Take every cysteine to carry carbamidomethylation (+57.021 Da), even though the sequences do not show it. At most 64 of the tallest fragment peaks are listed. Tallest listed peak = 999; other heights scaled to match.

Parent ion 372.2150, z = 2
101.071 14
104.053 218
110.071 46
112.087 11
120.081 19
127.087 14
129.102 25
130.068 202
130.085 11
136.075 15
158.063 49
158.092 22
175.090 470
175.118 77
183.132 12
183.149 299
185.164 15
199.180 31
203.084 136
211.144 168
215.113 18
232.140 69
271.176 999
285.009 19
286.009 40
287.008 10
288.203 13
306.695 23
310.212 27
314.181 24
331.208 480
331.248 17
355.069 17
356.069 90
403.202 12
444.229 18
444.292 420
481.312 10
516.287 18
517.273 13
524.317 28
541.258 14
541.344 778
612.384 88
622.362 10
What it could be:
1. MAPLVGR | near certain
Mods: none
Formula: C32H58N10O8S
Precursor error: -0.7 ppm
Matched intensity: 85%
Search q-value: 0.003
Annotated peaks:
- 104.053: imm. M
- 112.087: imm. R-NH3
- 158.092: y1-NH3
- 175.090: a2
- 175.118: y1
- 183.149: internal-PL-CO
- 203.084: b2
- 211.144: internal-PL
- 215.113: y2-NH3
- 232.140: y2
- 271.176: y5^2+
- 306.695: y6^2+
- 310.212: internal-PLV
- 314.181: y3-NH3
- 331.208: y3
- 444.292: y4
- 524.317: y5-NH3
- 541.344: y5
- 612.384: y6

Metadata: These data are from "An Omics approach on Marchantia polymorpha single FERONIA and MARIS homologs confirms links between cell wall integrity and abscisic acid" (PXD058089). Sample: Marchantia polymorpha. Proteins were digested with trypsin. Fragmentation: HCD; instrument: Q Exactive Plus.